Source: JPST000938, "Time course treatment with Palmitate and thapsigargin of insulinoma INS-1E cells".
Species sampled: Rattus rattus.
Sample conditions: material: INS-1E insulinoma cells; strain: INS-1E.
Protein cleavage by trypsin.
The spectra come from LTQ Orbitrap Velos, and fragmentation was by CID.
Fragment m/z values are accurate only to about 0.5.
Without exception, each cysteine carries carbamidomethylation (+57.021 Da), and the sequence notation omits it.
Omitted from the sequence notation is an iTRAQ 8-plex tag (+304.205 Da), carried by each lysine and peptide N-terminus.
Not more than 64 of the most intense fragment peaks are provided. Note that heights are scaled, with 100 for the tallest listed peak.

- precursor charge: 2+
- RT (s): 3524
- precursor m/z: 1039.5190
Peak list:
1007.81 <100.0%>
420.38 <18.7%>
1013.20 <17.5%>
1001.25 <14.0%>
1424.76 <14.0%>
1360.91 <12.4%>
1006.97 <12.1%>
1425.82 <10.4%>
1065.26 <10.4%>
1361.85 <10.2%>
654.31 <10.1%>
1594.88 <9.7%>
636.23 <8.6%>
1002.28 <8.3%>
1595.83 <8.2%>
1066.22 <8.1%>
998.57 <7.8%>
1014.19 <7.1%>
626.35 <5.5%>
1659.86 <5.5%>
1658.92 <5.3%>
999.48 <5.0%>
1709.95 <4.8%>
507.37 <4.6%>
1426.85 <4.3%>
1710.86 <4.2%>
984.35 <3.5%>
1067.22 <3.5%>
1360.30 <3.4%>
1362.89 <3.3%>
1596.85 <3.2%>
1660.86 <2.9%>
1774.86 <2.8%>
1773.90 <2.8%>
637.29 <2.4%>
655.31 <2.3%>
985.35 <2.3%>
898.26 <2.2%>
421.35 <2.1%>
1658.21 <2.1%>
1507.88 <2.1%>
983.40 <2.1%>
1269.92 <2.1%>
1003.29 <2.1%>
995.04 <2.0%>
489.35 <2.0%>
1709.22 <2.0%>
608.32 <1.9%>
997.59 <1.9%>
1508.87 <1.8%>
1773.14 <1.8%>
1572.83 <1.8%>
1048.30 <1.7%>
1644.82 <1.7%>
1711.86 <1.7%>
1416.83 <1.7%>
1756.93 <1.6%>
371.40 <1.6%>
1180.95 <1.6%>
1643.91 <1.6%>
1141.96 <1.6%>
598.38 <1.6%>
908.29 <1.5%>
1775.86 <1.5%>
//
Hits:
  DSFPFDQQFNILM(+15.99)R: confident
Monoisotopic mass: 2077.0246 Da
Matched intensity: 30%
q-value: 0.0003
Order taken from the database: P4-F5, Q7-I11, M13-R14
Peak identities: 420.38 [b1]; 421.35 [b1 iso1]; 489.35 [b2-H2O]; 507.37 [b2]; 626.35 [a3]; 636.23 [b3-H2O]; 637.29 [b3-H2O iso1]; 654.31 [b3]; 655.31 [b3 iso1]; 898.26 [b5]; 1013.20 [b6]; 1014.19 [b6 iso1]; 1424.76 [y11]; 1425.82 [y11 iso1]; 1643.91 [b11]; 1644.82 [b11 iso1]; 1658.92 [y13]; 1659.86 [y13 iso1]; 1756.93 [b12]